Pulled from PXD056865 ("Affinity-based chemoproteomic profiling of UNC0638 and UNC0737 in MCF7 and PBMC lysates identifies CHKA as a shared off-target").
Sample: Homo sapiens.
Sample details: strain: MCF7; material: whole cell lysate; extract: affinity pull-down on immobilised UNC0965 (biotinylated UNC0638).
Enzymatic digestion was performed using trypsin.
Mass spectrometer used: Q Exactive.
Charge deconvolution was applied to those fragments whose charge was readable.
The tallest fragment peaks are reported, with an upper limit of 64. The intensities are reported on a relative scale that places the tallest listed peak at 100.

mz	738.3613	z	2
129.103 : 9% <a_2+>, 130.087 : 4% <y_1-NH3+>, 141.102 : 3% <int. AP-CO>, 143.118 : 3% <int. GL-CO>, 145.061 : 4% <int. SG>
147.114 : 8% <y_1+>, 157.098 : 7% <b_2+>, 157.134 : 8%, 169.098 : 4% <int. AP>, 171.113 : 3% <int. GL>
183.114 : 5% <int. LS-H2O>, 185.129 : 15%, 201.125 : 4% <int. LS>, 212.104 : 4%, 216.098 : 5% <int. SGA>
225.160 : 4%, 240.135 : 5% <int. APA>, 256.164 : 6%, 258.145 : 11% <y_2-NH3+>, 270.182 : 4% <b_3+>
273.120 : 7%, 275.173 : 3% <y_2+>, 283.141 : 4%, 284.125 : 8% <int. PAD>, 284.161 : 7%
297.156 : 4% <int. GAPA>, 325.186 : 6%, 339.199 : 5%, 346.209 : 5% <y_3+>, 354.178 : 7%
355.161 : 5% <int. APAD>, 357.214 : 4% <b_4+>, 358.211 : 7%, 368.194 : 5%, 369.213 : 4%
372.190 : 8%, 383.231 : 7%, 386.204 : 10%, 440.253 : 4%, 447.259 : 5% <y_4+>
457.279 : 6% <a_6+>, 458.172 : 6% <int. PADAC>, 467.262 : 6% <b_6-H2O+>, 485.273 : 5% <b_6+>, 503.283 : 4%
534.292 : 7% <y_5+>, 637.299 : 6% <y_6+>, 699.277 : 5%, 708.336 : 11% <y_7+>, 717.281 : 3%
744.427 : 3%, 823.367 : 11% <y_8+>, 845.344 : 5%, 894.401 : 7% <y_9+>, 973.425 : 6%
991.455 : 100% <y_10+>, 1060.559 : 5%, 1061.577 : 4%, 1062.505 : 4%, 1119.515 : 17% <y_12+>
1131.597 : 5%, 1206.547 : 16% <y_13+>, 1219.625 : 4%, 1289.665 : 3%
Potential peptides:
1. VGLSGAPADACSTAQK (prob. 99%)
Chemical formula: C60H102N18O23S; Backbone bonds with an ion: 13 of 15; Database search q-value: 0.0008; Protein's organism: Homo sapiens; Order not fixed by the main ion series: V1-G2, G5-A6